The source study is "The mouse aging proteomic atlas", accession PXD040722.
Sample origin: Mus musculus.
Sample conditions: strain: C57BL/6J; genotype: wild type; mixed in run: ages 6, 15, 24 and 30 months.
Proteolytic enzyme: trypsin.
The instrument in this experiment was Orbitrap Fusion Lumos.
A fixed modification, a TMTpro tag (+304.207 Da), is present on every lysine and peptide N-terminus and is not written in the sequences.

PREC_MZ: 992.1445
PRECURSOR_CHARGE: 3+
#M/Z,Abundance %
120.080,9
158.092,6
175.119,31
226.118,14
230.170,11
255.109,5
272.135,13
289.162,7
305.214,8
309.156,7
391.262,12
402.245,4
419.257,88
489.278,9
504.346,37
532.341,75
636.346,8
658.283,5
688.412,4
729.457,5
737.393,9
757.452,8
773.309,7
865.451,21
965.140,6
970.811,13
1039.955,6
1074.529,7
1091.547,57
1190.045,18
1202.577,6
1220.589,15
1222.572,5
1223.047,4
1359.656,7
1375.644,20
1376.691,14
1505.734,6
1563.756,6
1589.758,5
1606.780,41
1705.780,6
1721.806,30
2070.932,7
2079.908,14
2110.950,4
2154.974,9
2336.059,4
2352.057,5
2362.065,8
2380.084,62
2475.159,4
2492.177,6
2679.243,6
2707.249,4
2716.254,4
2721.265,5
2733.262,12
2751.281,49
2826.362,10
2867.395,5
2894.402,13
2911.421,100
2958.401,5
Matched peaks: 120.080 -> imm(F), 158.092 -> y1-NH3, 175.119 -> y1, 226.118 -> int(PQ), 272.135 -> y2-NH3, 289.162 -> y2, 305.214 -> whole tag, 391.262 -> a1, 402.245 -> y3, 419.257 -> b1, 489.278 -> y4, 504.346 -> a2, 532.341 -> b2, 636.346 -> y5, 729.457 -> a4, 737.393 -> y6, 757.452 -> b4, 865.451 -> y7, 970.811 -> precursor-CH4SO^3+, 1074.529 -> y9-NH3, 1091.547 -> y9, 1202.577 -> y10-H2O, 1220.589 -> y10, 1359.656 -> y11-NH3, 1376.691 -> y11, 1505.734 -> y12, 1589.758 -> y13-NH3, 1606.780 -> y13, 1721.806 -> y14, 2070.932 -> y17, 2492.177 -> y21-CH4SO
Leading candidate: NIPQM(ox)SFDDTEREPEQTFSLNR
How sure: firm, 99%
Mods: oxidation on M5
Elemental formula: C120[13C]7H197N33[15N]2O45S
Calculated mass: 2973.4099 Da
Error: +0.6 ppm
Backbone bonds with an ion: 17 of 21
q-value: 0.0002
From protein: PITH domain-containing protein 1 (Pithd1, Q8BWR2)
Neutral mass: 2973.412 Da
Order not shown by the fragments: P3-Q4, S6-D8, P14-E15